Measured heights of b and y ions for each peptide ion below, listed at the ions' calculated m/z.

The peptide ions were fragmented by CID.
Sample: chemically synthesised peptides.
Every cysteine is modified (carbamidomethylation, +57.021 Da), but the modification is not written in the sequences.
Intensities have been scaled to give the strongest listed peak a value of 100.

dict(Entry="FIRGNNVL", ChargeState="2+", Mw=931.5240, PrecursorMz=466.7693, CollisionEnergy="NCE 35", msms=[(231.1703, 2, "y_2+"), (261.1598, 1, "b_2+"), (345.2133, 3, "y_3+"), (393.2350, 84, "y_7++"), (401.2219, 100, "b_7++"), (417.2609, 3, "b_3+"), (588.3253, 3, "b_5+"), (672.3787, 5, "y_6+"), (702.3682, 17, "b_6+"), (785.4628, 1, "y_7+"), (801.4366, 15, "b_7+")])

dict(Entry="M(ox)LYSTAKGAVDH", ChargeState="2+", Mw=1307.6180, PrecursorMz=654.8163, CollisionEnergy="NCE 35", msms=[(424.1901, 2, "b_3+"), (470.2339, 100, "b_9++"), (498.2307, 2, "y_5+"), (885.4424, 4, "y_9+"), (1048.5059, 2, "y_10+"), (1153.5558, 4, "b_11+")])

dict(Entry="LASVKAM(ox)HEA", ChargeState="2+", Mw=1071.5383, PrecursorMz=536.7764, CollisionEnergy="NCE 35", msms=[(185.1284, 7, "b_2+"), (272.1605, 4, "b_3+"), (351.6656, 5, "y_6++"), (356.1565, 6, "y_3+"), (371.2289, 2, "b_4+"), (401.1998, 4, "y_7++"), (427.7313, 16, "b_8++"), (444.7158, 37, "y_8++"), (480.2344, 15, "y_9++"), (492.2526, 100, "b_9++"), (499.3239, 2, "b_5+"), (503.1919, 6, "y_4+"), (570.3610, 1, "b_6+"), (574.2290, 8, "y_5+"), (702.3239, 14, "y_6+"), (717.3964, 6, "b_7+"), (801.3923, 4, "y_7+"), (854.4553, 11, "b_8+"), (888.4244, 10, "y_8+")])

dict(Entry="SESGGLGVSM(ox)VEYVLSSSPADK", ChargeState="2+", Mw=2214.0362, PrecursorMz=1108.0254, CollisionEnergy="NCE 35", msms=[(430.2296, 21, "y_4+"), (517.2617, 13, "y_5+"), (531.2409, 4, "b_6+"), (588.2624, 2, "b_7+"), (604.2937, 14, "y_6+"), (687.3308, 11, "b_8+"), (691.3257, 53, "y_7+"), (774.3629, 3, "b_9+"), (804.4098, 62, "y_8+"), (899.4506, 7, "y_17++"), (903.4782, 34, "y_9+"), (921.3982, 4, "b_10+"), (927.9613, 4, "y_18++"), (956.4720, 14, "y_19++"), (999.9880, 36, "y_20++"), (1020.4666, 8, "b_11+"), (1064.5094, 1, "y_21++"), (1066.5415, 36, "y_10+"), (1149.5093, 9, "b_12+"), (1195.5841, 43, "y_11+"), (1294.6525, 31, "y_12+"), (1312.5725, 10, "b_13+"), (1411.6410, 19, "b_14+"), (1441.6879, 18, "y_13+"), (1524.7251, 19, "b_15+"), (1528.7200, 100, "y_14+"), (1611.7571, 7, "b_16+"), (1627.7883, 12, "y_15+"), (1684.8098, 43, "y_16+"), (1698.7891, 4, "b_17+"), (1785.8212, 6, "b_18+"), (1797.8939, 2, "y_17+")])

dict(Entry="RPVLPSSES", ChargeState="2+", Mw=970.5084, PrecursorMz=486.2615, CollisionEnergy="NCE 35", msms=[(235.0925, 4, "y_2+"), (254.1611, 7, "b_2+"), (282.1868, 2, "b_5++"), (322.1245, 5, "y_3+"), (325.7029, 2, "b_6++"), (353.2296, 10, "b_3+"), (369.2189, 2, "b_7++"), (409.1565, 4, "y_4+"), (433.7402, 100, "b_8++"), (466.3136, 77, "b_4+"), (506.2093, 55, "y_5+"), (563.3664, 3, "b_5+"), (619.2933, 7, "y_6+"), (650.3984, 16, "b_6+"), (718.3618, 3, "y_7+"), (737.4304, 20, "b_7+"), (866.4730, 20, "b_8+")])

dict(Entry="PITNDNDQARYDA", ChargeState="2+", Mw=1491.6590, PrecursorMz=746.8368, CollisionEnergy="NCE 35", msms=[(312.1918, 3, "b_3+"), (368.1452, 3, "y_3+"), (426.2347, 4, "b_4+"), (524.2463, 16, "y_4+"), (534.2231, 2, "y_9++"), (541.2617, 14, "b_5+"), (563.2678, 13, "b_10++"), (591.2445, 4, "y_10++"), (595.2834, 9, "y_5+"), (641.7684, 5, "y_11++"), (644.7994, 15, "b_11++"), (655.3046, 2, "b_6+"), (698.3104, 7, "y_12++"), (702.3129, 100, "b_12++"), (723.3420, 11, "y_6+"), (770.3315, 11, "b_7+"), (838.3690, 5, "y_7+"), (898.3901, 2, "b_8+"), (952.4119, 25, "y_8+"), (969.4272, 2, "b_9+"), (1067.4388, 9, "y_9+"), (1125.5283, 4, "b_10+"), (1181.4818, 8, "y_10+"), (1282.5294, 21, "y_11+"), (1395.6135, 1, "y_12+")])

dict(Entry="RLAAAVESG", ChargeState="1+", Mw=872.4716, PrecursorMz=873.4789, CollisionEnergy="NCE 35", msms=[(341.2296, 3, "b_3+"), (412.2667, 4, "b_4+"), (483.3038, 7, "b_5+"), (582.3722, 10, "b_6+"), (711.4148, 100, "b_7+"), (717.3777, 2, "y_8+"), (798.4468, 14, "b_8+")])

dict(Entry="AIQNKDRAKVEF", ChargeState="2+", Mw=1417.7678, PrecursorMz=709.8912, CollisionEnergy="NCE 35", msms=[(295.1288, 1, "y_2+"), (313.1870, 3, "b_3+"), (335.6796, 1, "b_6++"), (394.1973, 2, "y_3+"), (413.7301, 2, "b_7++"), (427.2299, 2, "b_4+"), (449.2487, 1, "b_8++"), (496.7798, 2, "y_8++"), (513.2961, 36, "b_9++"), (522.2922, 5, "y_4+"), (553.8013, 93, "y_9++"), (555.3250, 5, "b_5+"), (562.8304, 70, "b_10++"), (593.3293, 4, "y_5+"), (617.8306, 21, "y_10++"), (627.3517, 100, "b_11++"), (670.3519, 22, "b_6+"), (674.3726, 5, "y_11++"), (749.4304, 29, "y_6+"), (826.4530, 6, "b_7+"), (864.4574, 20, "y_7+"), (897.4901, 8, "b_8+"), (992.5524, 9, "y_8+"), (1025.5851, 26, "b_9+"), (1106.5953, 14, "y_9+"), (1124.6534, 9, "b_10+"), (1234.6538, 4, "y_10+")])

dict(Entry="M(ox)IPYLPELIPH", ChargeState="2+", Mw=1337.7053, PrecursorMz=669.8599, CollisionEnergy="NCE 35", msms=[(253.1295, 8, "y_2+"), (261.1267, 39, "b_2+"), (304.6738, 2, "y_5++"), (358.1795, 5, "b_3+"), (366.2136, 13, "y_3+"), (409.7422, 1, "y_7++"), (521.2429, 5, "b_4+"), (539.8002, 28, "y_9++"), (596.3422, 7, "y_10++"), (608.3402, 5, "y_5+"), (634.3269, 47, "b_5+"), (705.3930, 36, "y_6+"), (818.4771, 7, "y_7+"), (860.4222, 2, "b_7+"), (973.5063, 8, "b_8+"), (981.5404, 3, "y_8+"), (1078.5931, 100, "y_9+"), (1086.5903, 9, "b_9+"), (1183.6432, 5, "b_10+")])

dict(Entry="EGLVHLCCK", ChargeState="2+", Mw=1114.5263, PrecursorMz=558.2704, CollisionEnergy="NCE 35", msms=[(187.0713, 7, "b_2+"), (300.1554, 20, "b_3+"), (307.1435, 11, "y_2+"), (359.1622, 26, "y_5++"), (399.2238, 6, "b_4+"), (408.6964, 19, "y_6++"), (465.2384, 13, "y_7++"), (467.1741, 38, "y_3+"), (485.2177, 1, "b_8++"), (493.7491, 36, "y_8++"), (536.2827, 25, "b_5+"), (580.2582, 48, "y_4+"), (649.3668, 19, "b_6+"), (717.3171, 100, "y_5+"), (809.3975, 8, "b_7+"), (816.3855, 30, "y_6+"), (929.4695, 2, "y_7+"), (969.4281, 12, "b_8+")])

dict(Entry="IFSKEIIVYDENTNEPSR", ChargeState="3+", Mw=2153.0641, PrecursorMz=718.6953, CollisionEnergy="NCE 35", msms=[(238.6470, 2, "b_4++"), (261.1598, 5, "b_2+"), (262.1510, 6, "y_2+"), (301.6483, 3, "y_5++"), (303.1683, 8, "b_5++"), (348.1918, 3, "b_3+"), (352.1721, 2, "y_6++"), (359.2037, 100, "y_3+"), (359.7103, 23, "b_6++"), (409.1936, 6, "y_7++"), (416.2524, 5, "b_7++"), (465.7866, 18, "b_8++"), (473.7149, 8, "y_8++"), (476.2867, 3, "b_4+"), (488.2463, 34, "y_4+"), (531.2283, 11, "y_9++"), (547.3182, 18, "b_9++"), (602.2892, 35, "y_5+"), (604.8317, 63, "b_10++"), (605.3293, 25, "b_5+"), (612.7600, 46, "y_10++"), (662.2942, 37, "y_11++"), (669.3530, 42, "b_11++"), (703.3369, 31, "y_6+"), (726.3745, 5, "b_12++"), (775.3783, 5, "y_13++"), (776.8983, 9, "b_13++"), (817.3799, 40, "y_7+"), (831.4974, 48, "b_7+"), (833.9198, 18, "b_14++"), (839.8996, 3, "y_14++"), (898.4411, 97, "b_15++"), (903.9471, 5, "y_15++"), (930.5659, 65, "b_8+"), (946.4225, 14, "y_8+"), (947.4631, 23, "y_16++"), (990.4835, 11, "b_17++"), (1061.4495, 20, "y_9+"), (1093.6292, 25, "b_9+"), (1208.6561, 17, "b_10+"), (1224.5127, 14, "y_10+"), (1337.6987, 8, "b_11+"), (1451.7417, 2, "b_12+")])